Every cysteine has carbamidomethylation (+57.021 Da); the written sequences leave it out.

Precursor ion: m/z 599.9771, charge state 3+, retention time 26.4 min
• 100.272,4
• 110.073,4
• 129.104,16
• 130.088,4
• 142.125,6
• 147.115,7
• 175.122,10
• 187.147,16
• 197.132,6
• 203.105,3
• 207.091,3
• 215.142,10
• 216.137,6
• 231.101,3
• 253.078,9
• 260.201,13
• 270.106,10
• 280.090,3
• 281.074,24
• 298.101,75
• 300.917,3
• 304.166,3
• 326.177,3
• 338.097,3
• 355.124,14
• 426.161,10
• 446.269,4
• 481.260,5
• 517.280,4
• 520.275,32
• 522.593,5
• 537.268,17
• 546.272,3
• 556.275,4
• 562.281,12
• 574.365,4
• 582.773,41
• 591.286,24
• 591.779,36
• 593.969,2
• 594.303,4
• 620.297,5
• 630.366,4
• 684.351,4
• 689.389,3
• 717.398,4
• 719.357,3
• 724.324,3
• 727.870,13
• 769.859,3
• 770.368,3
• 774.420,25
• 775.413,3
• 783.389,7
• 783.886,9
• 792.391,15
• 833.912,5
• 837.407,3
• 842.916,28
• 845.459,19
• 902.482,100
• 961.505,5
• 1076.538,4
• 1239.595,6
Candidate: ITESKYDGTNDKGELK (almost certain, 99%)
Modified residues: none
Formula: C76H124N20O30
Theoretical neutral mass: 1796.8792 Da
Explained intensity: 30%
Measured neutral mass: 1796.909 Da
Order not fixed by the main ion series: G8-N10, G13-E14
Fragment matches: 842.92: y15^2, 129.10: y1-H2O, 187.15: a2, 792.39: y14^2, 260.20: y2, 727.87: y13^2, 562.28: y15^3, 215.14: b2, 783.89: y14-NH3^2, 783.39: y14-H2O^2, 147.12: y1, 197.13: b2-H2O, 1239.60: y11, 833.91: y15-H2O^2, 961.51: y9, 620.30: y11^2, 481.26: y9^2, 574.37: y5, 446.27: y4, 1076.54: y10, 684.35: y12^2, 594.30: precursor-NH3^3, 130.09: y1-NH3, 719.36: y13-NH3^2, 770.37: b14^2 13C, 546.27: b10-H2O^2, 769.86: b14^2, 689.39: y6, 837.41: b7, 326.18: b3-H2O, 593.97: precursor-H2O^3
Another precursor seems to contribute: CHGAGSINVER (2+), giving 175.12: y1, 298.10: b2, 304.17: y2, 355.12: b3, 426.16: b4, 517.28: y4, 630.37: y5, 717.40: y6, 774.42: y7, 845.46: y8, 902.48: y9

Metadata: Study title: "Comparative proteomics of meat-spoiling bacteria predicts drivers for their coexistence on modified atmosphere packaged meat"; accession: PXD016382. The sample: material: bacterial cells; medium: meat simulation medium; time: exponential growth phase. Digestion protease: trypsin. These are HCD spectra acquired on Q Exactive HF-X.